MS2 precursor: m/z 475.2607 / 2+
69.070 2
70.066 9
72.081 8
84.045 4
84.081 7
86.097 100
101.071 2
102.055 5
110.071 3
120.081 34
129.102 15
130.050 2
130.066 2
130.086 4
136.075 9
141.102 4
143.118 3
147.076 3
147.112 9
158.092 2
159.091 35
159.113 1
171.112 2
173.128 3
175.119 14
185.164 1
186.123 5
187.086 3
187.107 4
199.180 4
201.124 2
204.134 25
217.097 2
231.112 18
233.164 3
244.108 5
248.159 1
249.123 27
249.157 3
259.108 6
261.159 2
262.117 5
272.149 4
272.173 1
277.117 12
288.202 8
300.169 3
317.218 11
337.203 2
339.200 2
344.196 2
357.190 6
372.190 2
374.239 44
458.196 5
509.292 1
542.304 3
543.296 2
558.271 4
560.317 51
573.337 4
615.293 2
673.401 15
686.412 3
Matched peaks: 147.11 (y(1)) | 204.13 (y(2)) | 317.22 (y(3)) | 374.24 (y(4)) | 560.32 (y(5)) | 673.40 (y(6)) | 337.20 (y(6)^2) | 277.12 (b(2)) | 129.10 (y(1)-H2O) | 130.09 (y(1)-NH3) | 186.12 (y(2)-H2O) | 187.11 (y(2)-NH3) | 543.30 (y(5)-NH3) | 272.15 (y(5)-NH3^2) | 259.11 (b(2)-H2O) | 372.19 (b(3)-H2O) | 558.27 (b(4)-H2O) | 615.29 (b(5)-H2O) | 102.06 (a(1)) | 249.12 (a(2)) | 143.12 (GL-CO internal) | 171.11 (GL internal) | 233.16 (FI-CO internal) | 244.11 (WG internal) | 261.16 (FI internal) | 272.17 (IW-CO internal) | 300.17 (IW internal) | 357.19 (IWG internal) | 84.05 (imm E-H2O) | 84.08 (imm K-NH3) | 86.10 (imm L/I) | 120.08 (imm F) | 159.09 (imm W)
Top candidate: EFIWGLGK, high
Modified residues: none; Theoretical neutral mass: 948.5069 Da; Error: -0.1 ppm; Cleavages seen: 6 of 7; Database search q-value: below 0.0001; Protein match: Protein kinase C (A0A7M7M2H5); Residues: 201-208

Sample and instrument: The sample derives from Nasonia vitripennis. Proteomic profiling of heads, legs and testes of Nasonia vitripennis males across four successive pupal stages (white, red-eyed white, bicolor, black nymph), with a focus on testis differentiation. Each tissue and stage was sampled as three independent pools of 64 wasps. Cleaved with trypsin. Instrument = Q Exactive HF.